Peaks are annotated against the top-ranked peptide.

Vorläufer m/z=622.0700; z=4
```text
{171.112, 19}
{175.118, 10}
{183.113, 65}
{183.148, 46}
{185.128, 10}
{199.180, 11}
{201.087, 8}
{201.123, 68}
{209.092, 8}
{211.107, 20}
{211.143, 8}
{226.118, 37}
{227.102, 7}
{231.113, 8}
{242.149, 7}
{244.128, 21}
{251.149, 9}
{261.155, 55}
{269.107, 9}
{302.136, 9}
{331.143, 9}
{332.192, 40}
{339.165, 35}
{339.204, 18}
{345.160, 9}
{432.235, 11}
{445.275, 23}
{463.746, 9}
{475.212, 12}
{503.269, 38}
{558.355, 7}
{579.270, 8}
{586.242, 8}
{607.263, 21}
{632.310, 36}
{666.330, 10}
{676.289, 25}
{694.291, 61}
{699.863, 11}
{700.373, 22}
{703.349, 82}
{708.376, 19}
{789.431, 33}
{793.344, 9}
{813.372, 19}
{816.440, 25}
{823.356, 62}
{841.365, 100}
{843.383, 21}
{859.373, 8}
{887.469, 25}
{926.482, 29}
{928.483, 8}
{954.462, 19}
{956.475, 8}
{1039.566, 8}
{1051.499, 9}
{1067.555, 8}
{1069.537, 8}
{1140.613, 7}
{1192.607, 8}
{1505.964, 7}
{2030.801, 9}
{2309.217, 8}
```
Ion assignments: [(261.155, "y2 +NK"), (332.192, "y3 +A"), (445.275, "y4 +L"), (558.355, "y5 +L"), (789.431, "y7 +C[+57.0215]A"), (926.482, "y8 +H"), (463.746, "y8^2"), (1039.566, "y9 +L"), (1140.613, "y10 +T"), (708.376, "y12^2 +QF"), (859.373, "b7"), (244.128, "y2-NH3"), (699.863, "y12-NH3^2"), (211.107, "b2-H2O"), (339.165, "b3-H2O"), (607.263, "b5-H2O"), (694.291, "b6-H2O"), (841.365, "b7-H2O"), (1051.499, "b9-H2O"), (201.123, "a2"), (183.148, "int. PL-CO"), (185.128, "int. AL"), (211.143, "int. PL"), (242.149, "int. LQ"), (251.149, "int. LH"), (269.107, "int. MH"), (339.204, "int. PLQ"), (345.160, "int. C[+57.0215]AL")]
Interpretation: EVQMHSFPLQFTLHC[+57.0215]ALLANK picked at isotope +1
Est. probability: 90%
Molecular formula: C112H174N30O30S2; Monoisotopic mass: 2483.2454 Da; Intensity explained: 51%; Bond coverage: 10 of 20; From protein: Leucine-rich PPR motif-containing protein, mitochondrial (LRPPRC, P42704); Protein positions: 399-419; Species: Homo sapiens; Order not shown by the fragments: E1-F7, P8-L9, Q10-F11, C15-A16, N20-K21

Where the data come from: Species of origin: Homo sapiens. Experimental condition: material: cultured cells; fraction: HILIC fraction 10. Cleavage enzyme: trypsin. Fragmented by HCD.